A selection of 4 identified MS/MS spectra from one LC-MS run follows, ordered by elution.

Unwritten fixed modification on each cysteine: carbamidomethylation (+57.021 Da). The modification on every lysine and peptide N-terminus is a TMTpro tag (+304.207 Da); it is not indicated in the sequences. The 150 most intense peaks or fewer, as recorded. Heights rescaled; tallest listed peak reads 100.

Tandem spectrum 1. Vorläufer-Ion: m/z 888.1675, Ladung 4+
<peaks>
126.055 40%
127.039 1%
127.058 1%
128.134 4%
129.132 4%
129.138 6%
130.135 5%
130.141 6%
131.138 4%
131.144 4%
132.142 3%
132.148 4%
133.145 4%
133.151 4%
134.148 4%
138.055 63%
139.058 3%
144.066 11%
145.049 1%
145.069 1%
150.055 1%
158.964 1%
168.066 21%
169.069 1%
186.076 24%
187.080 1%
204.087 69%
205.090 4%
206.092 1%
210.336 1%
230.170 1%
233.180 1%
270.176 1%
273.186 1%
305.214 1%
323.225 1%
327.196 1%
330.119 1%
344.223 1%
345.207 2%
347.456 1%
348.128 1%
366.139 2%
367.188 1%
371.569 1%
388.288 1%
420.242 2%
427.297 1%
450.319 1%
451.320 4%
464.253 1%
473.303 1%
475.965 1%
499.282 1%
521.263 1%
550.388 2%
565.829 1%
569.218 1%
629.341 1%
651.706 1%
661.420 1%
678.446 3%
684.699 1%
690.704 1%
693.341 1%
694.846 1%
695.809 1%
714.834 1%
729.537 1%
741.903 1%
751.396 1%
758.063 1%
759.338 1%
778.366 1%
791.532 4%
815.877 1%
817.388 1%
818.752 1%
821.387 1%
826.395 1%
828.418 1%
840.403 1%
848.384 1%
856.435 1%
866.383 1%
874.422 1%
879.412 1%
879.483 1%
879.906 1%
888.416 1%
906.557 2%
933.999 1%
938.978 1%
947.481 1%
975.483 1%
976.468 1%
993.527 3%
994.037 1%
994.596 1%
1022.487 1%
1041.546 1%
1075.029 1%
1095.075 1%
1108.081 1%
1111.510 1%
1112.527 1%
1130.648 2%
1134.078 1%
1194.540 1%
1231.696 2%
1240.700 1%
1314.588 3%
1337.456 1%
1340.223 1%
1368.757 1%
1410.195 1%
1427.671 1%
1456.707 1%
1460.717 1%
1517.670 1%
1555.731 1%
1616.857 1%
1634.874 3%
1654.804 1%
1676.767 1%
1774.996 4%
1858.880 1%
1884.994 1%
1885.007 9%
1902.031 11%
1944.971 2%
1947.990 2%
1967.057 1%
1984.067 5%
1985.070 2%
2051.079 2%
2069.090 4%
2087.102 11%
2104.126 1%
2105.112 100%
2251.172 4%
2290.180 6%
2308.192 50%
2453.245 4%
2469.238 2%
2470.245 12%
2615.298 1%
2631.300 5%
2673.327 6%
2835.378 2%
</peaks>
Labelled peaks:
451.320  y(1)
550.388  y(2)
678.446  y(3)
791.532  y(4)
906.557  y(5)
1130.648  y(7)
1231.696  y(8)
420.242  b(1)
138.055  oxonium HexNAc fragment
144.066  oxonium HexNAc fragment
168.066  oxonium HexNAc-2H2O
186.076  oxonium HexNAc-H2O
204.087  oxonium HexNAc
366.139  oxonium HexHexNAc
1902.031  Y0
2105.112  Y1
2251.172  Y1+Fuc
2308.192  Y2
2470.245  Y3
305.214  whole tag
128.134  tag reporter
129.132  tag reporter
129.138  tag reporter
130.135  tag reporter
130.141  tag reporter
131.138  tag reporter
131.144  tag reporter
132.142  tag reporter
132.148  tag reporter
133.145  tag reporter
133.151  tag reporter
134.148  tag reporter
139.058  oxonium HexNAc fragment 13C
145.069  oxonium HexNAc fragment 13C
169.069  oxonium HexNAc-2H2O 13C
187.080  oxonium HexNAc-H2O 13C
205.090  oxonium HexNAc 13C
206.092  oxonium HexNAc 13C2
ID: DN[+1647.6132]HTHSDIQVK (high)
Share of listed intensity explained: 72%; Protein match: 5'-3' exonuclease PLD3 (Pld3, Q5FVH2); Precursor neutral mass: 3548.641 Da

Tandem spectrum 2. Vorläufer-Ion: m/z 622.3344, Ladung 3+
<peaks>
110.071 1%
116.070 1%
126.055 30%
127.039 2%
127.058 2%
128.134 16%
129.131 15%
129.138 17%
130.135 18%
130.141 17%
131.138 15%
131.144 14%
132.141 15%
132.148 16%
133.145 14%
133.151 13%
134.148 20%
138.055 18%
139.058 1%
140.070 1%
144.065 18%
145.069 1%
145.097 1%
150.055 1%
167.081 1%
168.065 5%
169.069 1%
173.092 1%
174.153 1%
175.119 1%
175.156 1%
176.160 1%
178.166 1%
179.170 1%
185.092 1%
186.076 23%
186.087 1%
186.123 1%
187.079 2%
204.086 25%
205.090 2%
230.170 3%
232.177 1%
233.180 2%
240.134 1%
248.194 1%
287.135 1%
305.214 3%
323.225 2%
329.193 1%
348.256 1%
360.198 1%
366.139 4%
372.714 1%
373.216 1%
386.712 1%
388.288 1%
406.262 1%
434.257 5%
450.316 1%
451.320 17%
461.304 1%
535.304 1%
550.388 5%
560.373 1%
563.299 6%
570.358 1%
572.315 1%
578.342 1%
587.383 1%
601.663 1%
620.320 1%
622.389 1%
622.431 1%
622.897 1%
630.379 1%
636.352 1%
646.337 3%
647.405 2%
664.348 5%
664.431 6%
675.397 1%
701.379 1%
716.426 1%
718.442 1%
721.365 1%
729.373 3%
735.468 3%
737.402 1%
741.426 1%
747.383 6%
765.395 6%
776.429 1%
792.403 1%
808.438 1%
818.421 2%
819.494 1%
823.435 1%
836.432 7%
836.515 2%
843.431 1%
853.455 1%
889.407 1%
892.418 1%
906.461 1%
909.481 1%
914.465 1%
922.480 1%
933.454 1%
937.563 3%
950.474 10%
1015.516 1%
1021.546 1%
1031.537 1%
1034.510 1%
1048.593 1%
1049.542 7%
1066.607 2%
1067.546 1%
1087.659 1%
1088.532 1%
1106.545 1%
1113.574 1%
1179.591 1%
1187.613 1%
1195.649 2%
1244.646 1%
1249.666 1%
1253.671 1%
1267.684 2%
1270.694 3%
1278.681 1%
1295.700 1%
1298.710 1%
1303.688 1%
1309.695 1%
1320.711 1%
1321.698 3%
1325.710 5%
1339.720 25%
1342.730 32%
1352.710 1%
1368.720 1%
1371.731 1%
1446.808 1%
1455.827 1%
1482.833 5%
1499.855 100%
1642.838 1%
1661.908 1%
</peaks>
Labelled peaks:
451.320  y(1)
550.388  y(2)
664.431  y(3)
735.468  y(4)
836.515  y(5)
937.563  y(6)
1066.607  y(7)
434.257  b(1)
563.299  b(2)
664.348  b(3)
765.395  b(4)
836.432  b(5)
950.474  b(6)
1049.542  b(7)
647.405  y(3)-NH3
718.442  y(4)-NH3
646.337  b(3)-H2O
747.383  b(4)-H2O
818.421  b(5)-H2O
737.402  a(4)
808.438  a(5)
922.480  a(6)
1021.546  a(7)
138.055  oxonium HexNAc fragment
144.065  oxonium HexNAc fragment
168.065  oxonium HexNAc-2H2O
186.076  oxonium HexNAc-H2O
204.086  oxonium HexNAc
366.139  oxonium HexHexNAc
1499.855  Y0
145.097  int TA-CO
173.092  int TA
186.087  int AN
287.135  int TAN
305.214  whole tag
128.134  tag reporter
129.131  tag reporter
129.138  tag reporter
130.135  tag reporter
130.141  tag reporter
131.138  tag reporter
131.144  tag reporter
132.141  tag reporter
132.148  tag reporter
133.145  tag reporter
133.151  tag reporter
134.148  tag reporter
139.058  oxonium HexNAc fragment 13C
145.069  oxonium HexNAc fragment 13C
169.069  oxonium HexNAc-2H2O 13C
187.079  oxonium HexNAc-H2O 13C
205.090  oxonium HexNAc 13C
ID: EETTANVK + O-linked sugar of composition HexNAc1Hex1 (+365.132 Da) (site open) (high)
Precursor neutral mass: 1863.981 Da

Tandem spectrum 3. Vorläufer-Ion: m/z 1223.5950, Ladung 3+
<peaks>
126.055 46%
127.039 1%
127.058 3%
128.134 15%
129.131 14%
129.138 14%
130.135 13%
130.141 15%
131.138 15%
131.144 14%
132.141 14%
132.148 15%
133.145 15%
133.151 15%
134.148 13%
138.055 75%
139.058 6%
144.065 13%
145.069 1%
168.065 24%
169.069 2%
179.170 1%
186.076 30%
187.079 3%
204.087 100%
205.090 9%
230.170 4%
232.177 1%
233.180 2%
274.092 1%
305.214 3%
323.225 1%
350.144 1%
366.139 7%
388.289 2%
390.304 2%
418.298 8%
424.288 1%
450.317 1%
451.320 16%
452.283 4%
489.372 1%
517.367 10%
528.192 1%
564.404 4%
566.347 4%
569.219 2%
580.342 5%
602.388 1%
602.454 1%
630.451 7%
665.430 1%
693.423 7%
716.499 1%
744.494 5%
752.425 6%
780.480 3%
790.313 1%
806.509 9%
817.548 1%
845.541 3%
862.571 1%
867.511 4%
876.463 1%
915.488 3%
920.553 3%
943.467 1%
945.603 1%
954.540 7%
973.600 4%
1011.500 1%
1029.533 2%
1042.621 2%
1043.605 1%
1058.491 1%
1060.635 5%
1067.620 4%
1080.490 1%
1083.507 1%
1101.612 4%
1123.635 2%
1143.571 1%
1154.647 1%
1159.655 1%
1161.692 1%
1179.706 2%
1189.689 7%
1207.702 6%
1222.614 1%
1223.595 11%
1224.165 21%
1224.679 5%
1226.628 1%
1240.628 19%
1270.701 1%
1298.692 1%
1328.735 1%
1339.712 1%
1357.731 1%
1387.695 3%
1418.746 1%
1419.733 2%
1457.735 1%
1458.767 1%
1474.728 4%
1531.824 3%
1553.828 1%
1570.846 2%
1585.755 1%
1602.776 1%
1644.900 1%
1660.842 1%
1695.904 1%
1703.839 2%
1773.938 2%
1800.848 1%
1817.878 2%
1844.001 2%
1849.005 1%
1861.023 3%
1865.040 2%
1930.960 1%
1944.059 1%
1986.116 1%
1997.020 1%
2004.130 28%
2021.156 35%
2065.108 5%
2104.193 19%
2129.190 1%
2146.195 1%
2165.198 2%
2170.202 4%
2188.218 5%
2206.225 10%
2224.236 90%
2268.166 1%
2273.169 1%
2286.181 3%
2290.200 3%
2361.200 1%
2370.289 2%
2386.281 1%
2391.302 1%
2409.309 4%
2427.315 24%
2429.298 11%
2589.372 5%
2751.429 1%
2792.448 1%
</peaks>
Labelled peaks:
451.320  y(1)
564.404  y(2)
780.480  y(4)
867.511  y(5)
954.540  y(6)
1101.612  y(7)
452.283  b(1)
580.342  b(2)
693.423  b(3)
806.509  b(4)
920.553  b(5)
1067.620  b(6)
1154.647  b(7)
1570.846  b(11)
665.430  a(3)
138.055  oxonium HexNAc fragment
144.065  oxonium HexNAc fragment
168.065  oxonium HexNAc-2H2O
186.076  oxonium HexNAc-H2O
204.087  oxonium HexNAc
366.139  oxonium HexHexNAc
2021.156  Y0
2224.236  Y1
2370.289  Y1+Fuc
2427.315  Y2
2589.372  Y3
2751.429  Y4
1223.595  p 3+
305.214  whole tag
128.134  tag reporter
129.131  tag reporter
129.138  tag reporter
130.135  tag reporter
130.141  tag reporter
131.138  tag reporter
131.144  tag reporter
132.141  tag reporter
132.148  tag reporter
133.145  tag reporter
133.151  tag reporter
134.148  tag reporter
139.058  oxonium HexNAc fragment 13C
145.069  oxonium HexNAc fragment 13C
169.069  oxonium HexNAc-2H2O 13C
187.079  oxonium HexNAc-H2O 13C
205.090  oxonium HexNAc 13C
ID: FQLLN[+1647.6132]FSSSELK (high)
Share of listed intensity explained: 66%; Protein match: Cell adhesion molecule 1 (Cadm1, Q6AYP5); Precursor neutral mass: 3667.763 Da

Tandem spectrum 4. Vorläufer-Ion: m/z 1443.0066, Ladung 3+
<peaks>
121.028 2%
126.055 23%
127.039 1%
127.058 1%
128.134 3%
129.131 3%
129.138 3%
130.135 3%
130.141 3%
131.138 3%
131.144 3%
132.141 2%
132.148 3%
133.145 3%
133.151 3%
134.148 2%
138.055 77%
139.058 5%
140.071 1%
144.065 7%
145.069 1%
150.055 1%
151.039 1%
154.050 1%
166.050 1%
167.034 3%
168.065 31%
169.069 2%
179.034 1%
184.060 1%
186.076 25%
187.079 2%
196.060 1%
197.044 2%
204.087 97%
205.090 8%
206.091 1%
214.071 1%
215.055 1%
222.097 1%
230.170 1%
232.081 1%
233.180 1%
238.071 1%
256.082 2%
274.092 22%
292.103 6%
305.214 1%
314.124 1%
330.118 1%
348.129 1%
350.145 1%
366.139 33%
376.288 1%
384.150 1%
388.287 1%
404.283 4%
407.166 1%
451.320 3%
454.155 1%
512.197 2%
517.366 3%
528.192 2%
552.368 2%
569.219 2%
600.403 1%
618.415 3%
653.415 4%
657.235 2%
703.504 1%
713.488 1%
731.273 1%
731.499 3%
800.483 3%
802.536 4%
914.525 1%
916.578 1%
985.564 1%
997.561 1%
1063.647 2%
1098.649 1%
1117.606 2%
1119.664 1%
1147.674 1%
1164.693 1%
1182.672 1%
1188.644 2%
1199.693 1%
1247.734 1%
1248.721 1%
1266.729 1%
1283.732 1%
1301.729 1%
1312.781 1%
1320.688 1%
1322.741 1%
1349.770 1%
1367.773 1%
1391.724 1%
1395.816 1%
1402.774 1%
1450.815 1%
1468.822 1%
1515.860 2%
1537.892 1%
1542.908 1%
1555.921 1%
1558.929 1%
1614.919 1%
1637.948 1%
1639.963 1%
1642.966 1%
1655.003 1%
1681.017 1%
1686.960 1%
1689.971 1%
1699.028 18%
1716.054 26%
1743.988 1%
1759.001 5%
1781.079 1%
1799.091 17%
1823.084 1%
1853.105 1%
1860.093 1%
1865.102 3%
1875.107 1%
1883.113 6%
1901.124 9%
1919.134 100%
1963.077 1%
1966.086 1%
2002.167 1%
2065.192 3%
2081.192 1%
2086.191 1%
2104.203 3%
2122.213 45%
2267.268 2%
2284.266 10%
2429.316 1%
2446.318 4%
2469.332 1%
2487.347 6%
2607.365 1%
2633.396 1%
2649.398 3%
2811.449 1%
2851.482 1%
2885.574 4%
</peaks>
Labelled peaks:
451.320  y(1)
552.368  y(2)
653.415  y(3)
800.483  y(4)
404.283  b(1)
517.366  b(2)
618.415  b(3)
731.499  b(4)
802.536  b(5)
916.578  b(6)
1063.647  b(7)
703.504  a(4)
138.055  oxonium HexNAc fragment
144.065  oxonium HexNAc fragment
168.065  oxonium HexNAc-2H2O
186.076  oxonium HexNAc-H2O
204.087  oxonium HexNAc
274.092  oxonium NeuAc-H2O
292.103  oxonium NeuAc
366.139  oxonium HexHexNAc
528.192  oxonium Hex2HexNAc
657.235  oxonium HexHexNAcNeuAc
1716.054  Y0
1919.134  Y1
2122.213  Y2
2284.266  Y3
2446.318  Y4
305.214  whole tag
128.134  tag reporter
129.131  tag reporter
129.138  tag reporter
130.135  tag reporter
130.141  tag reporter
131.138  tag reporter
131.144  tag reporter
132.141  tag reporter
132.148  tag reporter
133.145  tag reporter
133.151  tag reporter
134.148  tag reporter
139.058  oxonium HexNAc fragment 13C
145.069  oxonium HexNAc fragment 13C
169.069  oxonium HexNAc-2H2O 13C
187.079  oxonium HexNAc-H2O 13C
205.090  oxonium HexNAc 13C
206.091  oxonium HexNAc 13C2
ID: VLTLANFTTK plus an N-glycan near 2611 Da; its composition is open (high)
Precursor neutral mass: 4325.998 Da

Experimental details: Origin (species): Rattus norvegicus. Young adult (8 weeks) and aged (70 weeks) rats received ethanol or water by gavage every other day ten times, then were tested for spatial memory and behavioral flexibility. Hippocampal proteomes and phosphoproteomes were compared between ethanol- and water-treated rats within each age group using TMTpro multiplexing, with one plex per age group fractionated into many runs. Proteolytic enzyme: trypsin. The instrument in this experiment was Q Exactive HF.